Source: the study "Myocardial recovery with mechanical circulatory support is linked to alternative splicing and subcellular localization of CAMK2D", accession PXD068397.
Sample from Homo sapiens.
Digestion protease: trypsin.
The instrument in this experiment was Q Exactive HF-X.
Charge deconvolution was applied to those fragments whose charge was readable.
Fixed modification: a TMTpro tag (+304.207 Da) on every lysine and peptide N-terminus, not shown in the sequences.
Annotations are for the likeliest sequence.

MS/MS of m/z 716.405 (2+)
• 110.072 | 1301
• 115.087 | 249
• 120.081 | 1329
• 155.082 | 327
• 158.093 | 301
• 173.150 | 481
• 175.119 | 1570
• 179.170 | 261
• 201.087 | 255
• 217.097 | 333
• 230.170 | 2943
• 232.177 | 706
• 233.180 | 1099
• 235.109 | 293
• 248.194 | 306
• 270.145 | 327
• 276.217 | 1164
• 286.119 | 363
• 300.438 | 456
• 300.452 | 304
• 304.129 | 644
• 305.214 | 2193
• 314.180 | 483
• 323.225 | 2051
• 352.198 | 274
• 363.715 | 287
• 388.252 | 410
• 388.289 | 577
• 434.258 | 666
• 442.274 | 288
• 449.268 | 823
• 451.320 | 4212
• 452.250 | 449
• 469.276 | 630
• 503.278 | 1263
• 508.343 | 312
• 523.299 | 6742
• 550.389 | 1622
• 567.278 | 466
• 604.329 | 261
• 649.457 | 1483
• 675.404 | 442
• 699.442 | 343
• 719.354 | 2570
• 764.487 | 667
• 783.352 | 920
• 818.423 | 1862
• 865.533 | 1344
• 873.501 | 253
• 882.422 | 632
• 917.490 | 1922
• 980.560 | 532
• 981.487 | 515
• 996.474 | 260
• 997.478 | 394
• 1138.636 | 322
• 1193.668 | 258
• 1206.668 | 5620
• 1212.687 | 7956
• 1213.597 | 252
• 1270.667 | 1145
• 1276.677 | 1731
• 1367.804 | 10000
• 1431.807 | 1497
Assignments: {"y1": 451.32, "b4-CH4SO": 719.35, "whole tag": 305.21, "b6-CH4SO": 917.49, "b5-CH4SO": 818.42, "y2": 550.39, "precursor": 1431.81, "y3": 649.46, "y5": 865.53, "b2-CH4SO": 503.28, "b4": 783.35, "y4": 764.49, "b5": 882.42, "y6": 980.56, "b6": 981.49, "b2": 567.28, "b1": 452.25, "b3-CH4SO": 604.33}
First choice: M[Oxidation]DTDVVK 99%
Modifications: oxidation on M1; Formula: C49[13C]14H108N10[15N]4O20S; Matched intensity: 30%; Backbone bonds with an ion: 6 of 6; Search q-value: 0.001; Protein match: Ubiquitin-conjugating enzyme E2 H (UBE2H, P62256); Neutral mass: 1430.795 Da; Order taken from the database: none